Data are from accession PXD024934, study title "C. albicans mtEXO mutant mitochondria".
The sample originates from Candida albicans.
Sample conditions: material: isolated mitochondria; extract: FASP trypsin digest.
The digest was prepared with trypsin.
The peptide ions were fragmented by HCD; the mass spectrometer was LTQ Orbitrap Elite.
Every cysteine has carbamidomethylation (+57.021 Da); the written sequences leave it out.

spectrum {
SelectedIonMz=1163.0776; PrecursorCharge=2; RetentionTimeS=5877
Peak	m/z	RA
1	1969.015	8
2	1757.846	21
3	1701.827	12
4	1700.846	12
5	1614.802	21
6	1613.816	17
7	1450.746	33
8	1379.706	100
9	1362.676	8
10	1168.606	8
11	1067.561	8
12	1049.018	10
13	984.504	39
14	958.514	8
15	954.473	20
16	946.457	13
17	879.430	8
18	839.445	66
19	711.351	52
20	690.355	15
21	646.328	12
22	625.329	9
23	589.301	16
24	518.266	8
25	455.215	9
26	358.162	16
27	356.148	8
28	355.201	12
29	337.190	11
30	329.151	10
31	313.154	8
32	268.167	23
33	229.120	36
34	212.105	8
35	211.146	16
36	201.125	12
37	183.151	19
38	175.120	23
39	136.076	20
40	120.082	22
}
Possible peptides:
1. VEEPLGSYAPNTIDKPFYER - confident, 99%
PTMs: none; Chemical formula: C106H157N25O34; Mass error: +3.5 ppm; Protein match: Rho GDP-dissociation inhibitor (RDI1, Q5AND4); Organism: Candida albicans
What each peak is: 175.120 = y1, 711.351 = y5, 839.445 = y6, 954.473 = y7, 1067.561 = y8, 1168.606 = y9, 1379.706 = y11, 690.355 = y11++, 1450.746 = y12, 1613.816 = y13, 1700.846 = y14, 1757.846 = y15, 879.430 = y15++, 984.504 = y17++, 1049.018 = y18++, 229.120 = b2, 358.162 = b3, 455.215 = b4, 625.329 = b6, 946.457 = b9, 1614.802 = b15, 1362.676 = y11-NH3, 201.125 = a2, 183.151 = PL-CO internal, 211.146 = PL internal, 212.105 = PN internal, 268.167 = PLG internal, 313.154 = PNT internal, 355.201 = PLGS internal, 356.148 = EEP internal, 518.266 = PLGSY internal, 589.301 = PLGSYA internal, 120.082 = imm. F, 136.076 = imm. Y